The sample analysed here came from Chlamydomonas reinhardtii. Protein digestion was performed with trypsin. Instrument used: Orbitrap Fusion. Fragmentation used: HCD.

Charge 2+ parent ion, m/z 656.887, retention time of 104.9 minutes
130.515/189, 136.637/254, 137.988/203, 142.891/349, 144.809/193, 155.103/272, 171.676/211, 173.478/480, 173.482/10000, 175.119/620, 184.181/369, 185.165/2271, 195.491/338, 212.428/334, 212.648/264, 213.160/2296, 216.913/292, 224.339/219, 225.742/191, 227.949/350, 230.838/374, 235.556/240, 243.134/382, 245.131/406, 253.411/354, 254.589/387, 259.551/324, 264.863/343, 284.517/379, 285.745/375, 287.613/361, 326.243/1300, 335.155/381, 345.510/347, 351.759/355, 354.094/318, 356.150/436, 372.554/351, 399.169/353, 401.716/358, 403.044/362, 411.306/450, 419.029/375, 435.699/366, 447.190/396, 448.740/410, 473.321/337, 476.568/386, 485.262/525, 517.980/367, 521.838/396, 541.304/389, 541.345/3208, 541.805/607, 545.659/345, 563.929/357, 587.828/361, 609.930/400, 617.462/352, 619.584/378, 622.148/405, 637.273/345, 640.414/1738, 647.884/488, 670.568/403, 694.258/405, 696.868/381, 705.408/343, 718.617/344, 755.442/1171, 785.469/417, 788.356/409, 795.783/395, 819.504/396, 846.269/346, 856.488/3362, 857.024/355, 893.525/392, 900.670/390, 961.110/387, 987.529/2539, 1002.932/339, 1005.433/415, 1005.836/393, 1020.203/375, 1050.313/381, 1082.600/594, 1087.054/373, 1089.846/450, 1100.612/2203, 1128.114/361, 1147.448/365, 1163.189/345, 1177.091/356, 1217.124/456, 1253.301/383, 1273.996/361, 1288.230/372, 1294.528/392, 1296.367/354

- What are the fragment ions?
  y1 at 175.119, y5 at 541.345, y6 at 640.414, y7 at 755.442, y8 at 856.488, y9 at 987.529, y10 at 1100.612, b2 at 213.160, b3 at 326.243, y9-H2O 2+ at 485.262, y10-H2O at 1082.600, y10-H2O 2+ at 541.805, a2 at 185.165, p-H2O 2+ at 647.884, int. MTDV at 447.190

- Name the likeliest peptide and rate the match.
  LVLMTDVPGVLR (prob. 99%)